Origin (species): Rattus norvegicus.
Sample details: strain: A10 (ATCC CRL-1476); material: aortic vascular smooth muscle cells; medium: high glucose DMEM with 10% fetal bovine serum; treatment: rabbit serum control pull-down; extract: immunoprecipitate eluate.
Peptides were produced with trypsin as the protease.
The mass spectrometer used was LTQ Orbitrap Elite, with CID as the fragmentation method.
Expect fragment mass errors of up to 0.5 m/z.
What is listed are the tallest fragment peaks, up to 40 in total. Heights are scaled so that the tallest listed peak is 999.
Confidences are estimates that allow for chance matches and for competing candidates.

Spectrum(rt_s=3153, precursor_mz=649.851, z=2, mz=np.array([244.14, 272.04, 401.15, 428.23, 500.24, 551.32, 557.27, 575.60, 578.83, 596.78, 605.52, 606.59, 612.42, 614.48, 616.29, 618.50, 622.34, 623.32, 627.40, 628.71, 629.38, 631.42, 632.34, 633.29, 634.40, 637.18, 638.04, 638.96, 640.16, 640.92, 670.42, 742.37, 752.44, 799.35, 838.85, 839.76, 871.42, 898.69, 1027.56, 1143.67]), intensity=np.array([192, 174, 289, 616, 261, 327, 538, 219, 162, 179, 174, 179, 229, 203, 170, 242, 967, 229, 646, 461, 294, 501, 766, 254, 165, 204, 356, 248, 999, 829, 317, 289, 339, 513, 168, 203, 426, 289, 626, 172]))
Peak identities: 244.14 is a2, 272.04 is b2, 401.15 is b3, 428.23 is y4, 500.24 is b4, 557.27 is y5, 629.38 is b5, 670.42 is y6, 742.37 is b6, 799.35 is y7, 871.42 is b7, 1027.56 is y9
Sequence: [+57.0215]-TLEVEIEPGVR
How sure: low